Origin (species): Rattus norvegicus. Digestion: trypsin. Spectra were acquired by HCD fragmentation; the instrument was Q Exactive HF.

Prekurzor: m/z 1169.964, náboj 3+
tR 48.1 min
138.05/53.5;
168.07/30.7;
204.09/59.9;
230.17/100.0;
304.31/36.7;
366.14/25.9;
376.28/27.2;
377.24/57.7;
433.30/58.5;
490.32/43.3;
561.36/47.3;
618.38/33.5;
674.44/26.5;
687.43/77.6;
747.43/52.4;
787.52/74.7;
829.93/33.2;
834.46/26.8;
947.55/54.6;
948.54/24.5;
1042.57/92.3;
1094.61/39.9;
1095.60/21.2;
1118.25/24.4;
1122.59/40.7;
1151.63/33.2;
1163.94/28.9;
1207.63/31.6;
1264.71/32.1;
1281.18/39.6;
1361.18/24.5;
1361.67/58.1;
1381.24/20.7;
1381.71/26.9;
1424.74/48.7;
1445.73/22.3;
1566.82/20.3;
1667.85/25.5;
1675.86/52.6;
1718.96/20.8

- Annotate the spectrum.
  376.28 -> y1, 433.30 -> y2, 561.36 -> y3, 674.44 -> y4, 787.52 -> y5, 687.43 -> y8 2+, 1718.96 -> y11, 1042.57 -> y14 2+, 1122.59 -> y15 2+, 1207.63 -> y17 2+, 1281.18 -> y18 2+, 1381.24 -> y20 2+, 1445.73 -> y21 2+, 377.24 -> b1, 490.32 -> b2, 618.38 -> b3, 747.43 -> b4, 834.46 -> b5, 947.55 -> b6, 1094.61 -> b7, 1151.63 -> b8, 1264.71 -> b9, 1424.74 -> b10, 829.93 -> b12 2+, 1361.18 -> b19 2+, 1566.82 -> b23 2+, 1163.94 -> precursor-H2O 3+, 230.17 -> intact tag, 1361.67 -> b19 2+ isotope

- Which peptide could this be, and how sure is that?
  [+229.1629]-FIQESIFGLC[+57.0215]PHMTEDNK[+229.1629]DLIQGK[+229.1629]
Match probability: 99%

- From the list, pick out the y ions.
  y1, y2, y3, y4, y5, y8, y11, y14, y15, y17, y18, y20 and y21.